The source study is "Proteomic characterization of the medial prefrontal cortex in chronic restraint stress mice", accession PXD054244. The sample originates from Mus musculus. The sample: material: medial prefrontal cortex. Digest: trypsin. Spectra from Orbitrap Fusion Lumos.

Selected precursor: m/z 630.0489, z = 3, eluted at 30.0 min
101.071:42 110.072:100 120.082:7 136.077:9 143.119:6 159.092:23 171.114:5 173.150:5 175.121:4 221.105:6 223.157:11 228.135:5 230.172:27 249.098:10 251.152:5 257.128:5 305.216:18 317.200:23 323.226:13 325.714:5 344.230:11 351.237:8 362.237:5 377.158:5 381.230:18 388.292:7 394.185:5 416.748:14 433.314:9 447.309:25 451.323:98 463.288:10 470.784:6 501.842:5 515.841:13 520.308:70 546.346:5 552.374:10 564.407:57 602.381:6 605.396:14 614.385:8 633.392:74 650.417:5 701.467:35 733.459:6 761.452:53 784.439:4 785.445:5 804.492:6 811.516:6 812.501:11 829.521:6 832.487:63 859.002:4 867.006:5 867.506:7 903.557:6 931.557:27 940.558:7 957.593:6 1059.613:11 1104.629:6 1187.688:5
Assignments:
- Imm-Q, 101.071
- Imm-H, 110.072
- int. GL-CO, 143.119
- int. GL, 171.114
- int. HI-CO, 223.157
- int. VQ, 228.135
- int. HI, 251.152
- int. QQ, 257.128
- intact tag, 305.216
- y3++, 351.237
- b1, 362.237
- int. QQH, 394.185
- y1-H2O, 433.314
- y1, 451.323
- b2, 463.288
- y5-NH3++, 470.784
- b3, 520.308
- y2, 564.407
- a4, 605.396
- b4, 633.392
- y3, 701.467
- a5, 733.459
- b5, 761.452
- a6, 804.492
- y4-H2O, 811.516
- y4-NH3, 812.501
- y4, 829.521
- b6, 832.487
- a7, 903.557
- b7, 931.557
- y5-NH3, 940.558
- y5, 957.593
- b8, 1059.613
First choice: (tmtpro)-GTGLQAVQQHIK(tmtpro)
Probability correct: 99%
Chemical formula: C71[13C]14H144N20[15N]4O23; Theoretical neutral mass: 1887.1187 Da; Mass error: +3.3 ppm; Organism: Mus musculus; Observed mass: 1887.125 Da; Order not fixed by the main ion series: none